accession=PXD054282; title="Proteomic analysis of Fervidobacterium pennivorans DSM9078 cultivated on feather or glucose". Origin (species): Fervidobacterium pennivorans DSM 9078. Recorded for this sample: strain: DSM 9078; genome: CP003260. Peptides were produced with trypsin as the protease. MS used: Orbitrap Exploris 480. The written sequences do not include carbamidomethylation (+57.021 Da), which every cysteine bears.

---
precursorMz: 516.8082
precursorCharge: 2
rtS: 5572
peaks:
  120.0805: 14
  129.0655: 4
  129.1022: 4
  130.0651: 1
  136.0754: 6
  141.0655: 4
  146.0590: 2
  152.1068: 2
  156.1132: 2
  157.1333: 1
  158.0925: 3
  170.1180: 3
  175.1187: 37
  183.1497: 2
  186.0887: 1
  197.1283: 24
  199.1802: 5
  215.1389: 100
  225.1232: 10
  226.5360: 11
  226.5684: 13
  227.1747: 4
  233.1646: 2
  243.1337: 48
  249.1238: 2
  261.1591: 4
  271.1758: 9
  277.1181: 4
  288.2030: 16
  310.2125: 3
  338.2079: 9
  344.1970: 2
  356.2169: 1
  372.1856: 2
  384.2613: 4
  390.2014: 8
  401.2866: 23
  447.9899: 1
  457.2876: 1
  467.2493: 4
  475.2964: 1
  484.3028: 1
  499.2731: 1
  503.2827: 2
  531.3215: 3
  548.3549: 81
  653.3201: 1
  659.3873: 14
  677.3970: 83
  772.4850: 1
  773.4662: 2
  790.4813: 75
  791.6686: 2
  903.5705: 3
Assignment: ELLEFLIR
Estimated confidence: uncertain
Next best: ELLEFLLR (uncertain)
Mass alone cannot separate the I and L versions.
Observed mass: 1031.602 Da
Explained peaks, taking the likeliest candidate: 120.0805 = imm F | 158.0925 = y1-NH3 | 175.1187 = y1 | 199.1802 = LL-CO internal | 215.1389 = a2 | 225.1232 = b2-H2O | 227.1747 = LL internal | 233.1646 = FL-CO internal | 243.1337 = b2 | 249.1238 = EF-CO internal | 261.1591 = FL internal | 271.1758 = y2-NH3 | 277.1181 = EF internal | 288.2030 = y2 | 338.2079 = b3-H2O | 356.2169 = b3 | 384.2613 = y3-NH3 | 390.2014 = LEF internal | 401.2866 = y3 | 467.2493 = b4-H2O | 503.2827 = LLEF internal | 548.3549 = y4 | 659.3873 = y5-H2O | 677.3970 = y5 | 790.4813 = y6 | 903.5705 = y7